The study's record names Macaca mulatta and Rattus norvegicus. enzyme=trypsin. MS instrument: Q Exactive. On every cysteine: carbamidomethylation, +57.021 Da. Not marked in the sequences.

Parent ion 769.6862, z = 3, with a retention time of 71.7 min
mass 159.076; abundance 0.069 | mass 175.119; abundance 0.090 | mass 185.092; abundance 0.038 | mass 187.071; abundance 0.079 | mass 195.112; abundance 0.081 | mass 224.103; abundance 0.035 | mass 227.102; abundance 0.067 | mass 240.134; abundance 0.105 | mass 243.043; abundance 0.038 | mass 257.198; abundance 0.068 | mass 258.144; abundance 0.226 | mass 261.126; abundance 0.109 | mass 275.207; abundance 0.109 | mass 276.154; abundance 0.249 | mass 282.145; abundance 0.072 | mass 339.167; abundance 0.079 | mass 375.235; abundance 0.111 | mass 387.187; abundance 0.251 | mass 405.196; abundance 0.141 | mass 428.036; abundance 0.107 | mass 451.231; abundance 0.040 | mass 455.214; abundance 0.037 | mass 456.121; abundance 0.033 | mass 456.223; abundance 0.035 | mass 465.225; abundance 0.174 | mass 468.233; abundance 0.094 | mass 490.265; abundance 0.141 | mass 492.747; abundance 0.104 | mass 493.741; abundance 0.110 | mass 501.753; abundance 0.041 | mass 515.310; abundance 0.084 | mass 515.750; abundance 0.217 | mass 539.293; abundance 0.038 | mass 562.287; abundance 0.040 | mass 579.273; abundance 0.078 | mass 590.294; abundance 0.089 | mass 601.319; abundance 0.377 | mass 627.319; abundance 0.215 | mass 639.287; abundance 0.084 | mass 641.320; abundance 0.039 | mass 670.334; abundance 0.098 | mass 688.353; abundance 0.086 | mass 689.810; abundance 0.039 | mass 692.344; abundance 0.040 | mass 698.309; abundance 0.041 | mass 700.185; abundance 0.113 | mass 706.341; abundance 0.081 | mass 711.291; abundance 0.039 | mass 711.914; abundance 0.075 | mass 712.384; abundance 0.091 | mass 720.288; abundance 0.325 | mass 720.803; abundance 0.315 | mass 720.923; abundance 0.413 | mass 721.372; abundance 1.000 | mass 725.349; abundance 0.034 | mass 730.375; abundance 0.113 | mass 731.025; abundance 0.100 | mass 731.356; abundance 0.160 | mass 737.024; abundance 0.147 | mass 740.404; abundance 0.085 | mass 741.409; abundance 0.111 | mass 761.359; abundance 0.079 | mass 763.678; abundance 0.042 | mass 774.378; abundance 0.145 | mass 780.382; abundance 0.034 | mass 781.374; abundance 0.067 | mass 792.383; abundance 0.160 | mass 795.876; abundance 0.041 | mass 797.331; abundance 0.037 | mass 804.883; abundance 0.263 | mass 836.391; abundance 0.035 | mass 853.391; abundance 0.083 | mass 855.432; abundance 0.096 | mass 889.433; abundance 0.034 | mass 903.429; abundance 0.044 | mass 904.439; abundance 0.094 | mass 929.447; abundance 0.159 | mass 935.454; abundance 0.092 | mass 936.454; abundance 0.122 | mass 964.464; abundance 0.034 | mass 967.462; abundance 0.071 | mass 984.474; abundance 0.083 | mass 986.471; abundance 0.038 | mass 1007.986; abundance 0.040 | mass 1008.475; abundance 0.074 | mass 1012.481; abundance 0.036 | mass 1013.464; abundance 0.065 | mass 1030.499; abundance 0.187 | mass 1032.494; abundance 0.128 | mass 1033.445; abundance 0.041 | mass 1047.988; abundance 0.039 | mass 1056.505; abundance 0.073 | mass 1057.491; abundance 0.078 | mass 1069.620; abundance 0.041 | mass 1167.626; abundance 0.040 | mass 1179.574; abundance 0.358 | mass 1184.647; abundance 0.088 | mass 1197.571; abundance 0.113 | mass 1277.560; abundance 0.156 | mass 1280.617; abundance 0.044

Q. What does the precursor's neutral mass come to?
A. From (m/z − 1.00728) × 3 we get 2306.037 Da.

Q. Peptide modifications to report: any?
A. Yes, it is modified: phosphorylation on S16.

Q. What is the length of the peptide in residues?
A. The peptide is 21 residues long.

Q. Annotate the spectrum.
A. 276.154 (y2+); 405.196 (y3+); 601.319 (y5+); 1033.445 (y8+); 1277.560 (y10+); 639.287 (y10++); 689.810 (y11++); 1013.464 (y18++); 195.112 (b2+); 282.145 (b3+); 339.167 (b4+); 792.383 (b9+); 929.447 (b10+); 465.225 (b10++); 1030.499 (b11+); 515.750 (b11++); 706.341 (b14++); 258.144 (y2-H2O+); 387.187 (y3-H2O+); 670.334 (y6-H3PO4+); 935.454 (y8-H3PO4+); 468.233 (y8-H3PO4++); 1179.574 (y10-H3PO4+); 590.294 (y10-H3PO4++); 1280.617 (y11-H3PO4+); 964.464 (y18-H3PO4++); 1007.986 (y19-H3PO4++); 1047.988 (y19-H2O++); 1056.505 (y20-H3PO4++); 774.378 (b9-H2O+); 456.223 (b10-H2O++); 1012.481 (b11-H2O+); 761.359 (b15-H2O++); 804.883 (b16-H3PO4++); 967.462 (b19-H3PO4++); 737.024 (precursor-H3PO4+++); 763.678 (precursor-H2O+++); 159.076 (internal SA); 185.092 (internal PS); 455.214 (internal PVEE)

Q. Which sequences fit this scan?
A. PPSGPPSATHTPFHQS[+79.9663]PVEEK
ID confidence: 99%
Close rivals: -

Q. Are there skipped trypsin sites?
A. No site was missed.

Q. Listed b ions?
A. b2, b3, b4, b9, b10, b11 and b14.

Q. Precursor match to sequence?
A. By calculation the m/z is 769.6862, which means an error of 0.0 ppm.

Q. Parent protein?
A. Microtubule associated protein 1A (MAP1A, F6VXP6, Macaca mulatta), residues 1184 to 1204 (other genes whose proteins hold it: 1).